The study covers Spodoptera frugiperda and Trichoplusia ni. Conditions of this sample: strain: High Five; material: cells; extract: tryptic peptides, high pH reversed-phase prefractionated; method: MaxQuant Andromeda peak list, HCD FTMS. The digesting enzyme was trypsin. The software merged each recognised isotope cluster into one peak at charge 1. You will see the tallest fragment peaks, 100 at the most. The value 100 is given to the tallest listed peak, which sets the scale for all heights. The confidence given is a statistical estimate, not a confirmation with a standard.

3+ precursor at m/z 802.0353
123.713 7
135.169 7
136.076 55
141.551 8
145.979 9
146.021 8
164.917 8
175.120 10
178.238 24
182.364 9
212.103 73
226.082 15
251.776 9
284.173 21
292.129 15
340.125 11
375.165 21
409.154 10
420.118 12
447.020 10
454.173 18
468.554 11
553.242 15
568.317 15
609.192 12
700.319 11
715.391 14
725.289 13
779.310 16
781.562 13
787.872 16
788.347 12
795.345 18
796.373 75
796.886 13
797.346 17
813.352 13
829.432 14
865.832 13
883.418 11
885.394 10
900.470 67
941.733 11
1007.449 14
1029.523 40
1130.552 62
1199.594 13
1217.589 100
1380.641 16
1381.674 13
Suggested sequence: QNNNVDGAPNYSTEANFGNLHK - 0.90
Modifications: none
Theoretical neutral mass: 2403.0840 Da
Error: +0.0 ppm
Cleavages seen: 10 of 21
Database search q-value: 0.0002
Source protein: 5'-3' exoribonuclease 1 (LOC113502334, A0A7E5WHN5)
Measured neutral mass: 2403.084 Da
Fragment annotation: 284.17 [y2], 568.32 [y5], 715.39 [y6], 829.43 [y7], 900.47 [y8], 1029.52 [y9], 1130.55 [y10], 1217.59 [y11], 1380.64 [y12], 796.37 [y14(2+)], 813.35 [b8], 1199.59 [y11-18], 787.87 [y14-17(2+)], 226.08 [b2-17], 340.13 [b3-17], 454.17 [b4-17], 553.24 [b5-17], 725.29 [b7-17], 795.35 [b8-18], 212.10 [int. PN], 375.17 [int. PNY], 136.08 [immonium Y]